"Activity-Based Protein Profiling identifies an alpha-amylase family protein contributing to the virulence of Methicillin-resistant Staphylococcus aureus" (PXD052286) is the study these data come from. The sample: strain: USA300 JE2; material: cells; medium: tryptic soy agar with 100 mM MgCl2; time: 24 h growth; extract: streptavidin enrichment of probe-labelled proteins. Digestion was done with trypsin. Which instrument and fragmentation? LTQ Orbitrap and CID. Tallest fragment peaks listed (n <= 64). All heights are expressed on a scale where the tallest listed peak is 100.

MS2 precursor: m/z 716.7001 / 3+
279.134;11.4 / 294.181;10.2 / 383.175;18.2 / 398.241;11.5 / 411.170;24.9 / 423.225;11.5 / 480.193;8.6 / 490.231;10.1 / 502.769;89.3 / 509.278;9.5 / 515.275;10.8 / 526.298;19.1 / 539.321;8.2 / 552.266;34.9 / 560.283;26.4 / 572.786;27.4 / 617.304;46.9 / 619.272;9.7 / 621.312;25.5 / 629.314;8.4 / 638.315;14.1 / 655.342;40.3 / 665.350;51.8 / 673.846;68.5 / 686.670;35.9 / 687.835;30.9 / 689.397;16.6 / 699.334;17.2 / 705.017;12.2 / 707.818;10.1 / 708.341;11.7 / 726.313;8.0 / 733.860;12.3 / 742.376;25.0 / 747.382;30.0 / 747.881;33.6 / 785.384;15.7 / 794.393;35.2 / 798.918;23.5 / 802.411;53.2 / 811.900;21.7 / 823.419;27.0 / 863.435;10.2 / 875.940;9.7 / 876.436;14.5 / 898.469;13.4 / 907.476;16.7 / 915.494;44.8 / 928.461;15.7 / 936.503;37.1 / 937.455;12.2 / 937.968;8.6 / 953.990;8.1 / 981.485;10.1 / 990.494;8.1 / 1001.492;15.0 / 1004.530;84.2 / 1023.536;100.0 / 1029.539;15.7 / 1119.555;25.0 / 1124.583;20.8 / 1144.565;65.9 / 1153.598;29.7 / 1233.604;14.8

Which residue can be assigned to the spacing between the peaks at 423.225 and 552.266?
Difference 129.041, in line with glutamate (E) (residue mass 129.043).

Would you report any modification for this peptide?
Modifications to report: none.

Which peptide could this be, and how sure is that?
VANIQEFLNDPLEIEEFK
Assignment confidence: very high

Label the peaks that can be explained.
294.181 [y2], 398.241 [b4], 423.225 [y3], 490.231 [int FLND], 502.769 [y8++], 526.298 [b5], 552.266 [y4], 560.283 [y9++], 617.304 [y10++], 638.315 [b6-NH3], 655.342 [b6], 665.350 [y5], 673.846 [y11++], 747.382 [y12++], 747.881 [y12++ iso1], 785.384 [b7-NH3], 794.393 [y6], 802.411 [b7], 811.900 [y13++], 898.469 [b8-NH3], 907.476 [y7], 915.494 [b8], 1004.530 [y8], 1029.539 [b9], 1119.555 [y9], 1144.565 [b10], 1233.604 [y10]

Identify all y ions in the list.
y2, y3, y4, y5, y6, y7, y8, y9, y10, y11, y12 and y13.

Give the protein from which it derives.
Lipoate--protein ligase 1 (SAV1028, A0A0H3JR16), residues 182 to 199.

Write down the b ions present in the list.
b4, b5, b6, b7, b8, b9 and b10.

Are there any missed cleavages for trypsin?
No site was missed.